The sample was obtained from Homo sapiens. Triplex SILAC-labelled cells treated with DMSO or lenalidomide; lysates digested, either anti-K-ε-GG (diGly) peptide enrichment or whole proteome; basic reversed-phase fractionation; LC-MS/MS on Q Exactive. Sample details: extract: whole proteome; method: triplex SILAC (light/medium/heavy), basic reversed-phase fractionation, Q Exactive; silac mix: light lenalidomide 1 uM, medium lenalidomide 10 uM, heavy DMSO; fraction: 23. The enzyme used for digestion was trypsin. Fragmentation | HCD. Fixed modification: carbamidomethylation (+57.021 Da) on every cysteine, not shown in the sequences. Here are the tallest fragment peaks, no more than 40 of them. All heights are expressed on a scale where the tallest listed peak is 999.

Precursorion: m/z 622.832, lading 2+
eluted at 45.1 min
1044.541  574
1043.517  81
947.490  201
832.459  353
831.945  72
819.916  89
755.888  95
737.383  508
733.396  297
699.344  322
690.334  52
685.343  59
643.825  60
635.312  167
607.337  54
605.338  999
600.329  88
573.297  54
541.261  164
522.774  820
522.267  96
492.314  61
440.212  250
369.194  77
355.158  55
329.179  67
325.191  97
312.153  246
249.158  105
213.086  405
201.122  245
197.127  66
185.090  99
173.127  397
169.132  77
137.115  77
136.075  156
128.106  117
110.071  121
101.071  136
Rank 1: VTPDVQPGYLR
Conf.: confident, 99%
Alternative assignments: -
Mods: none; Monoisotopic mass: 1243.6561 Da; Protein: Histidine decarboxylase (HDC, P19113); Taxon: Homo sapiens; Neutral mass: 1243.649 Da
Fragment ions:
y5+: 605.338
y9++: 522.774
y9+: 1044.541
b7+: 737.383
int. PD: 213.086
a2+: 173.127
y7+: 832.459
y6+: 733.396
int. PDVQ: 440.212
int. PDV: 312.153
b2+: 201.122
y8+: 947.490
imm(Y): 136.075
imm(Q): 101.071
int. PD-CO: 185.090
y10++: 573.297